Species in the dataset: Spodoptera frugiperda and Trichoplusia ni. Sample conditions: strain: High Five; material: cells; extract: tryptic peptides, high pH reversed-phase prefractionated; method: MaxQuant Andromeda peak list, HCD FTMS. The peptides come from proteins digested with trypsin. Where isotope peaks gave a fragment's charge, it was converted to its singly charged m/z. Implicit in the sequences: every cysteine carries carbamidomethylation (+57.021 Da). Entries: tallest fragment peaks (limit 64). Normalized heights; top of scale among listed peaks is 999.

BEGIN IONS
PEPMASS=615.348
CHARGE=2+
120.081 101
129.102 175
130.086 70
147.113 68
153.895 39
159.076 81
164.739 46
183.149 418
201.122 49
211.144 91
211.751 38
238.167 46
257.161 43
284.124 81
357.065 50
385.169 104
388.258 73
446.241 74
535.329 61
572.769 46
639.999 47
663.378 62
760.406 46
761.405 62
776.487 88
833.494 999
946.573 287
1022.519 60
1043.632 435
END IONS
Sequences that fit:
#1 DAPIGLQFIQK	99%
Observed mass: 1228.681 Da
Order not shown by the fragments: D1-A2, G5-L6, I9-Q10
Interpreted peaks: 833.494 y7+; 1043.632 y9+; 183.149 PI-CO internal; 946.573 y8+; 129.102 y1-H2O+; 120.081 imm(F); 211.144 PI internal; 159.076 a2+; 284.124 b3+; 446.241 GLQF internal; 388.258 y3+; 130.086 y1-NH3+; 147.113 y1+; 663.378 y5+; 535.329 y4+; 257.161 y2-H2O+